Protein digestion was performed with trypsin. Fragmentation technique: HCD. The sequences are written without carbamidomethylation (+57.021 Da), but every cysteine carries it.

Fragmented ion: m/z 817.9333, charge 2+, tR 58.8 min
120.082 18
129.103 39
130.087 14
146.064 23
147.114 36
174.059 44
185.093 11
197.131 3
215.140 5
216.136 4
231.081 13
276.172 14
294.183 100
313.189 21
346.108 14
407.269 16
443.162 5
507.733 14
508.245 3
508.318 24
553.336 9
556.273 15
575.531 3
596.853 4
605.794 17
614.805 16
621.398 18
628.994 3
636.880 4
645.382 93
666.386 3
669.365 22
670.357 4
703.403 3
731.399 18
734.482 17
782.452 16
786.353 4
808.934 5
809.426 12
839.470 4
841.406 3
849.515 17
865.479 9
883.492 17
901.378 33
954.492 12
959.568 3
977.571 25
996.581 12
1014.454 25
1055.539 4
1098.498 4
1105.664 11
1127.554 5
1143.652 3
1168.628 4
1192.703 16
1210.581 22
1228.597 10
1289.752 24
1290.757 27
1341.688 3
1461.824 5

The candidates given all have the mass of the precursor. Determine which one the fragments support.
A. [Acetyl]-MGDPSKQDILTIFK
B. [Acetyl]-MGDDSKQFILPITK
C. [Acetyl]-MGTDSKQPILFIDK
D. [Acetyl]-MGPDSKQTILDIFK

Answer: A, [Acetyl]-MGDPSKQDILTIFK. The matched b and y ions number 28 for A, 8 for B, 5 for C and 18 for D.

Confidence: 0.99
Fragment ions: y1 = 147.114 | y2 = 294.183 | y3 = 407.269 | y4 = 508.318 | y5 = 621.398 | y6 = 734.482 | y7 = 849.515 | y8 = 977.571 | y9 = 1105.664 | y9++ = 553.336 | y10 = 1192.703 | y10++ = 596.853 | y11 = 1289.752 | y11++ = 645.382 | y13 = 1461.824 | y13++ = 731.399 | b1 = 174.059 | b2 = 231.081 | b3 = 346.108 | b4 = 443.162 | b7 = 786.353 | b8 = 901.378 | b9 = 1014.454 | b9++ = 507.733 | b10 = 1127.554 | b11 = 1228.597 | b11++ = 614.805 | b12 = 1341.688 | y1-H2O = 129.103 | y1-NH3 = 130.087 | y2-H2O = 276.172 | y8-H2O = 959.568 | b11-H2O = 1210.581 | b11-H2O++ = 605.794 | a1 = 146.064 | prec-H2O++ = 808.934 | prec-NH3++ = 809.426 | internal-PS = 185.093 | internal-LT-H2O = 197.131 | internal-LT = 215.140 | internal-SK = 216.136 | internal-PSK = 313.189 | internal-PSKQD = 556.273 | internal-PSKQDI = 669.365 | immonium F = 120.082 | y11 isotope = 1290.757